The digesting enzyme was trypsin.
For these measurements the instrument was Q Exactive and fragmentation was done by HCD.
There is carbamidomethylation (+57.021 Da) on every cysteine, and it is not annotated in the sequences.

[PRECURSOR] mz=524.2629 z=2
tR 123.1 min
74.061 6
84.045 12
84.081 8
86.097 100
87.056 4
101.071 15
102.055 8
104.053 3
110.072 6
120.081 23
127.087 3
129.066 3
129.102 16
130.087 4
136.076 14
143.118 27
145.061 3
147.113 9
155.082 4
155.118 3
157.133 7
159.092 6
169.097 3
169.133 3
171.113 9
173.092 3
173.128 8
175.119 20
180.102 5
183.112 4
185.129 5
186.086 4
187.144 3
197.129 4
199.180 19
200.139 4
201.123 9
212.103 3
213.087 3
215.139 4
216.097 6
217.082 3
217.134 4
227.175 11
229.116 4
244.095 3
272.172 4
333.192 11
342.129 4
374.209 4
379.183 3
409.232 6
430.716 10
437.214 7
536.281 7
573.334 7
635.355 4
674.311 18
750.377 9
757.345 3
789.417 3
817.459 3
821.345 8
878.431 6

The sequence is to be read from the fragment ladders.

The precursor at m/z 524.2629 with charge 2+ has a neutral mass of 1046.511 Da.

Reading the y ions from the C-terminus, with water plus a proton (19.018) as the start:
y1 147.113: +128.095 = K
y2 333.192: +186.079 = W
y? 674.311: +341.119 = a gap of unknown composition
y? 821.345: +147.034 = M(+15.99)
The gap from the last y ion to the whole peptide (MH+) is 226.17, which corresponds to a mass that would fit L/I + L/I

b series, N-terminal residue first, counted from a proton (1.007):
b2 227.175: +226.168 = a mass that would fit L/I + L/I
b3 374.209: +147.034 = M(+15.99)

From these steps alone: [226.168 Da]M[Oxidation][341.119 Da]WK.

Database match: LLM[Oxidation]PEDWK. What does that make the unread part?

LL weighs 226.168, for the gap of 226.168.
PED weighs 341.122, for the gap of 341.119.
The whole peptide comes to 1046.511 Da, against 1046.511 measured.

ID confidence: 0.95
Peak assignments:
84.045,imm(E-H2O)
84.081,imm(K-NH3)
86.097,imm(L/I)
102.055,imm(E)
104.053,imm(M)
129.102,y1-H2O
130.087,y1-NH3
147.113,y1
159.092,imm(W)
199.180,a2
227.175,b2
333.192,y2
342.129,int(PED)
374.209,b3
674.311,y5
757.345,y6-CH4SO
821.345,y6